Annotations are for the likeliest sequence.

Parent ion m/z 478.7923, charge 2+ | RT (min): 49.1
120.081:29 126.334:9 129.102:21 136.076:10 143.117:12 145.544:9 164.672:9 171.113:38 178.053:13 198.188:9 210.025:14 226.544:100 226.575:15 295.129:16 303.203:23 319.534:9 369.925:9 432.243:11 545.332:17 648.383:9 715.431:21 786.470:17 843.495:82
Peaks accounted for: 129.102 [y1-H2O], 143.117 [a2], 171.113 [b2], 303.203 [y3], 432.243 [y4], 545.332 [y5], 715.431 [y7], 786.470 [y8], 843.495 [y9]
Ranking:
1. IGAGIIEGVK (confidence 0.99)
Modifications: none | Molecular formula: C43H77N11O13 | Theoretical neutral mass: 955.5702 Da | Precursor mass error: -0.2 ppm | Intensity explained: 48% | Backbone bonds with an ion: 6 of 9 | Protein match: ABC transporter substrate-binding protein (CBS1_01965, A0ABX5QQA2) | Location: 358-367 | Species: Fervidobacterium changbaicum | Neutral mass: 955.570 Da | Stretches of unproven order: G4-I5, G8-K10

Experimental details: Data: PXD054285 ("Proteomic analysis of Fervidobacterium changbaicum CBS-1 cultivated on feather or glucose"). Sample source (organism): Fervidobacterium changbaicum. Experimental condition: strain: CBS-1; genome: CP026721. The protease used was trypsin. The mass spectrometer used for acquisition was Orbitrap Exploris 480.